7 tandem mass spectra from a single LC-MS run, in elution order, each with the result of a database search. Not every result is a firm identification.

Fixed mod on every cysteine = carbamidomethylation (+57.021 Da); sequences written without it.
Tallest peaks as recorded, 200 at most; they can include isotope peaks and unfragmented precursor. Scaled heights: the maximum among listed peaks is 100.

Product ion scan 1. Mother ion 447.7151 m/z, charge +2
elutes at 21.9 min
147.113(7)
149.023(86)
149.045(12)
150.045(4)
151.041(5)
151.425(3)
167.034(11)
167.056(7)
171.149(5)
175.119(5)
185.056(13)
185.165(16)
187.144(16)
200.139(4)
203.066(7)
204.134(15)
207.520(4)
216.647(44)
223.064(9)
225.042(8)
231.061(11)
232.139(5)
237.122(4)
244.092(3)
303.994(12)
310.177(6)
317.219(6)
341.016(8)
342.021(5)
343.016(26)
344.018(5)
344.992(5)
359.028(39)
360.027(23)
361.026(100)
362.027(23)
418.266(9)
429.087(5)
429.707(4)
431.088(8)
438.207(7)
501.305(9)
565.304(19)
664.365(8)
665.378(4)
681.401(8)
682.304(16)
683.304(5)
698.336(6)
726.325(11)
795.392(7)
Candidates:
1. DDVM(+15.99)TIGK (90%)
Fragment annotation: y1 (147.113) | y2 (204.134) | y3 (317.219) | y4 (418.266) | y5 (565.304) | y6 (664.365) | b2 (231.061) | y5-64 (501.305) | a2 (203.066)

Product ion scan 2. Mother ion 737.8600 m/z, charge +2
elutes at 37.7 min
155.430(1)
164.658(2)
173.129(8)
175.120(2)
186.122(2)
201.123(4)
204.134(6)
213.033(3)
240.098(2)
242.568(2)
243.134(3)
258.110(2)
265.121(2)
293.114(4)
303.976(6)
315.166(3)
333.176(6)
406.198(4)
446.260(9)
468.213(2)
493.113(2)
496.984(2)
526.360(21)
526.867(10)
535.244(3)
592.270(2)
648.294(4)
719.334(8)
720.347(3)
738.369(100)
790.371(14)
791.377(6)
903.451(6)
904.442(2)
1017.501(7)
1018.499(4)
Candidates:
1. SIEQNLAANTEER (99%)
Fragment annotation: y1 (175.120) | y5 (648.294) | y6 (719.334) | y7 (790.371) | y8 (903.451) | y9 (1017.501) | b2 (201.123) | a2 (173.129) | y7+i (791.377) | y9+i (1018.499)

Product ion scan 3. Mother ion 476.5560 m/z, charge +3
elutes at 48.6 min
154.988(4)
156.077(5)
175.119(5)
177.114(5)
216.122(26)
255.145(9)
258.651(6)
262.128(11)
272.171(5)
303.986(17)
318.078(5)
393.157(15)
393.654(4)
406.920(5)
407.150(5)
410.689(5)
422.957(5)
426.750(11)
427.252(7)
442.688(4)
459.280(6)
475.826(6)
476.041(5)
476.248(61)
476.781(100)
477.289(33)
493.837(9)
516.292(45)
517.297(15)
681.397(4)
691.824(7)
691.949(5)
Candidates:
1. DEHFM(+15.99)HVPFPR (90%)
Fragment annotation: y1 (175.119) | y2 (272.171) | y4 (516.292) | y4^2 (258.651) | b6^2 (407.150) | y2-17 (255.145) | y4+i (517.297)

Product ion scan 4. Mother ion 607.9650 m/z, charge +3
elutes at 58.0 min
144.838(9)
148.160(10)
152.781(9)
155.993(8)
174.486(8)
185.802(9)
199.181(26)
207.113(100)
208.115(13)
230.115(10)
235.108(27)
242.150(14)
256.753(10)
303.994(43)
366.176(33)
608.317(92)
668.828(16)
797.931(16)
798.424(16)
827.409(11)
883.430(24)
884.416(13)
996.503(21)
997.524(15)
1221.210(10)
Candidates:
1. SFSFQTQLGPSGHDVSK (60%)
Fragment annotation: y9 (883.430) | y10 (996.503) | b2 (235.108) | y13-17^2 (668.828) | a2 (207.113) | QT internal (230.115) | QL internal (242.150) | a2+i (208.115)

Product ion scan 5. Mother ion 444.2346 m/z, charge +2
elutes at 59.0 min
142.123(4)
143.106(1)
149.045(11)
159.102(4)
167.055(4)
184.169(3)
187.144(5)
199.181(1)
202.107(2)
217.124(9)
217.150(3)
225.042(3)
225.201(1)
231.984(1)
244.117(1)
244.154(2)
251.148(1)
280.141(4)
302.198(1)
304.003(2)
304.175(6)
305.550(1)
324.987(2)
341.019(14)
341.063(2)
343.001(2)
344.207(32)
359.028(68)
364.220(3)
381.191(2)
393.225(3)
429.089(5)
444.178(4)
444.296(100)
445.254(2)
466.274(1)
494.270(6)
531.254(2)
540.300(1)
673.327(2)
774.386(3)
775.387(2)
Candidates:
1. ITAAHLFD (90%)
Fragment annotation: y4 (531.254) | y6 (673.327) | y7 (774.386) | b5 (494.270) | a2 (187.144) | a5 (466.274) | y7+i (775.387)

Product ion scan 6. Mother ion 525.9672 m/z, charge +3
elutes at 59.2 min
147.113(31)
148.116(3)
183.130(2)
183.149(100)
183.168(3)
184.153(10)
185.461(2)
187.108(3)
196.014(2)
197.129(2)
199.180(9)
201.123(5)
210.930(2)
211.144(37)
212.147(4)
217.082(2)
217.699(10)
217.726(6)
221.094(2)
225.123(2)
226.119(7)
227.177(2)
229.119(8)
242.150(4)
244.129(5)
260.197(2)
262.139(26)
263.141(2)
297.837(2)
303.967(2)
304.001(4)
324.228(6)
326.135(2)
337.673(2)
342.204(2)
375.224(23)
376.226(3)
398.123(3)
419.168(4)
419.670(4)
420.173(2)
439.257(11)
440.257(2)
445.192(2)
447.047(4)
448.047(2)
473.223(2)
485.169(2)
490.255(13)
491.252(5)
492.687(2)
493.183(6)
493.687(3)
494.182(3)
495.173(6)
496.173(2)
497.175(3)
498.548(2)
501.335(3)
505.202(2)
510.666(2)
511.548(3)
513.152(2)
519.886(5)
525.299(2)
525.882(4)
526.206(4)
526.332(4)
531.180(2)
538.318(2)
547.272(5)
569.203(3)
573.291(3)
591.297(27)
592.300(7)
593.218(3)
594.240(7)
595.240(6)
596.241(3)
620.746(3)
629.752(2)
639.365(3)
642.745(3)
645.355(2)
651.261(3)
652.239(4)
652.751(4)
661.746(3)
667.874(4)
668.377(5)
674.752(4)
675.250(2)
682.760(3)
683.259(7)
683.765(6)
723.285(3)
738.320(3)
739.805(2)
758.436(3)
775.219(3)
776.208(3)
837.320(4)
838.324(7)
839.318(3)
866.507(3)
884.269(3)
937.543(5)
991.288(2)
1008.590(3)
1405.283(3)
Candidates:
1. LQGPATAAEVHQILK (90%)
Fragment annotation: y1 (147.113) | y2 (260.197) | y4 (501.335) | y7 (866.507) | y8 (937.543) | y9 (1008.590) | y12^2 (639.365) | y13^2 (667.874) | b2 (242.150) | b2-17 (225.123) | y1+i (148.116) | y13^2+i (668.377)

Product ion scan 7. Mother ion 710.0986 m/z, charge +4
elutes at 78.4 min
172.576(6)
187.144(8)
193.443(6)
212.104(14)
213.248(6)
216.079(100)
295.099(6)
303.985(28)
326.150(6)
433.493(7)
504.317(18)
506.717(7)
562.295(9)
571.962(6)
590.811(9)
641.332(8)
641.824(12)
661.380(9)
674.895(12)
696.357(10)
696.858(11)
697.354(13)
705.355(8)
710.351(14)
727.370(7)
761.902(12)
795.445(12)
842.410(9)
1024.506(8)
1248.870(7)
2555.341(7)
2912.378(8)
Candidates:
1. LTPNNWSVDQCIQTGVDNPGHPFIK (90%)
Fragment annotation: y4 (504.317) | y7 (795.445) | y9 (1024.506) | y10^2 (562.295) | y11^2 (590.811) | y12^2 (641.332) | y13^2 (705.355) | y14^2 (761.902) | y13-18^2 (696.357) | y13-17^2 (696.858) | a2 (187.144) | y13-17^2+i (697.354)

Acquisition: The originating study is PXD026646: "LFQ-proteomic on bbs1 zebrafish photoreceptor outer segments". This sample is of Danio rerio origin. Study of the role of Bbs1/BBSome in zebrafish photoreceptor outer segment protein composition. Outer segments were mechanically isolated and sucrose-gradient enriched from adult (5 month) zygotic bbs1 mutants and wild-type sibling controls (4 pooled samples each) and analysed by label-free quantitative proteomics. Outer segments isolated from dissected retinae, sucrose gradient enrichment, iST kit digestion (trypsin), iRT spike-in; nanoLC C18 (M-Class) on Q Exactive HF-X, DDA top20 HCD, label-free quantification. Experimental condition: material: photoreceptor outer segments (retina); genotype: wild type sibling; time: adult, 5 months; extract: sucrose gradient enriched outer segments. Protein cleavage by trypsin. Dissociation method: HCD.